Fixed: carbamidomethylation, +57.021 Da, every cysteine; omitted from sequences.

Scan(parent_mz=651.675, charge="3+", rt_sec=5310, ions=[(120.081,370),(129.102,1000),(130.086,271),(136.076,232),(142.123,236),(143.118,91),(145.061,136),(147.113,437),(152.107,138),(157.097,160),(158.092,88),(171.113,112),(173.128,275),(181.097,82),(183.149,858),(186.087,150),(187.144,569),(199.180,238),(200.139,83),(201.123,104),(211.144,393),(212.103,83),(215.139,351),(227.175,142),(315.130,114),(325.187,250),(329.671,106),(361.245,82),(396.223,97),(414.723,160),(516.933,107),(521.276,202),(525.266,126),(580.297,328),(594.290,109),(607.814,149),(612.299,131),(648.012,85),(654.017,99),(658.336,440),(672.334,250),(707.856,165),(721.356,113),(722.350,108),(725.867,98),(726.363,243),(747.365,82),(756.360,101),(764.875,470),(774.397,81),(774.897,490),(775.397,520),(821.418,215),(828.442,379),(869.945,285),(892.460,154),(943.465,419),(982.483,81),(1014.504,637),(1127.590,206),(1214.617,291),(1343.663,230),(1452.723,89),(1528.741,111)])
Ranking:
* LTPLNAESLADGIHCTLK | secure, 99%
Modified residues: only the fixed ones
Monoisotopic mass: 1952.0037 Da
Cleavages seen: 14 of 17
From protein: Maternal protein tudor-like isoform X1 (LOC113498000, A0A7E5VZE7)
Taxon: Trichoplusia ni
Neutral mass: 1952.003 Da
Fragment ions: 129.102: y1-H2O+, 130.086: y1-NH3+, 143.118: int(GI-CO), 147.113: y1+, 158.092: int(NA-CO), 171.113: int(GI), 173.128: int(SL-CO), 183.149: int(PL-CO), 186.087: int(NA), 187.144: a2+, 201.123: int(SL), 211.144: int(PL), 215.139: b2+, 315.130: int(NAE), 325.187: int(PLN), 329.671: y5++, 361.245: y3+, 396.223: int(PLNA), 414.723: y7++, 521.276: y4+, 525.266: int(PLNAE), 580.297: y16+++, 607.814: y11++, 612.299: int(PLNAES), 658.336: y5+, 672.334: y12++, 707.856: y13++, 756.360: y14-NH3++, 764.875: y14++, 821.418: y15++, 828.442: y7+, 869.945: y16++, 943.465: y8+, 1014.504: y9+, 1127.590: y10+, 1214.617: y11+, 1343.663: y12+, 1528.741: y14+

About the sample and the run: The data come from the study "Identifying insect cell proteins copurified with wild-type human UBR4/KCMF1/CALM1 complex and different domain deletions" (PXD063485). Organism of origin: Trichoplusia ni. Recorded for this sample: strain: High Five cells; material: purified recombinant human UBR4/KCMF1/CALM1 complex with copurified insect proteins; extract: HisTrap affinity and size-exclusion purification. The peptides come from proteins digested with trypsin. Instrument used: Orbitrap Exploris 480. Fragmentation used: HCD.